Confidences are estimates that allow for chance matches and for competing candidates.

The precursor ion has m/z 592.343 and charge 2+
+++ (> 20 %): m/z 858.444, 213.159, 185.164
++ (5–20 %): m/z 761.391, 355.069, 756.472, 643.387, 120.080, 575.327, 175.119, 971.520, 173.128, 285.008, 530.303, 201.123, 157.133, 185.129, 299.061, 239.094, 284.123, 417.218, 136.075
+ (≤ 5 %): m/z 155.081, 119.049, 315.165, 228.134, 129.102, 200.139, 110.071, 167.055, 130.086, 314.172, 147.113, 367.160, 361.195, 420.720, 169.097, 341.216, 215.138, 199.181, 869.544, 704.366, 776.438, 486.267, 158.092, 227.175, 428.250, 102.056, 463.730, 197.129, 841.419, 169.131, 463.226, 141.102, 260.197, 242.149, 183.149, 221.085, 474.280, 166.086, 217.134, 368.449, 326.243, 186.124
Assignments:
- y1 +R, 175.119
- y2 +W, 361.195
- y3 +L, 474.280
- y4 +T, 575.327
- y5 +E, 704.366
- y6 +G, 761.391
- y7 +P, 858.444
- y8 +L, 971.520
- y8 2+, 486.267
- b2 +VL, 213.159
- b3 +L, 326.243
- y1-NH3, 158.092
- y7-NH3, 841.419
- y7-H2O 2+, 420.720
- a2, 185.164
- PG internal, 155.081
- TL-H2O internal, 197.129
- LL-CO internal, 199.181
- TL internal, 215.138
- LL internal, 227.175
- PGE internal, 284.123
- E immonium, 102.056
Candidates:
1. VLLPGETLWR, probability 99%
Elemental formula: C56H90N14O14
Calculated mass: 1182.6761 Da
Matched intensity: 61%
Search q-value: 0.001
Residues the ladder does not order: V1-L2

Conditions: The enzyme used for digestion was trypsin. Which instrument? Q Exactive. Fragment m/z values are singly charged equivalents where a charge could be assigned, and as recorded otherwise.